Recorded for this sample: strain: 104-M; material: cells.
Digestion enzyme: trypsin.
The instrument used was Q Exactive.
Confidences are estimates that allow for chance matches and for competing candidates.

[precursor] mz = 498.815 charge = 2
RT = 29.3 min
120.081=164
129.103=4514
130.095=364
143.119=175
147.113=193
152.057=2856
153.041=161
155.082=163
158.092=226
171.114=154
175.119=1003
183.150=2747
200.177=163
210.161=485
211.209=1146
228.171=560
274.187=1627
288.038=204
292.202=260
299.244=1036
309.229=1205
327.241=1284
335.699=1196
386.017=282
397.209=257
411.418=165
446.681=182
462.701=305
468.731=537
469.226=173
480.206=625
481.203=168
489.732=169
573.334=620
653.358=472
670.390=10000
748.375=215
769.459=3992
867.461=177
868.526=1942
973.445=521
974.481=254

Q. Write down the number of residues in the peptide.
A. It has 9 residues.

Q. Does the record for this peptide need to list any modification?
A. No, none to report.

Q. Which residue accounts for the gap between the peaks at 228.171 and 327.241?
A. Observed 99.070, residue mass 99.068, matched to valine (V).

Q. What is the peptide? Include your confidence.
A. KVVPGLEVR
ID confidence: 99%

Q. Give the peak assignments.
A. internal GL-CO (143.119), internal PG (155.082), y1-NH3 (158.092), internal GL (171.114), y1 (175.119), a2 (200.177), b2-H2O (210.161), b2 (228.171), y2 (274.187), a3 (299.244), b3-H2O (309.229), b3 (327.241), y6^2 (335.699), internal PGLE (397.209), y5 (573.334), y6-NH3 (653.358), y6 (670.390), y7 (769.459), y8 (868.526)

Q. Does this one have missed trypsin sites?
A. Yes, 1; the enzyme did not cut after K1.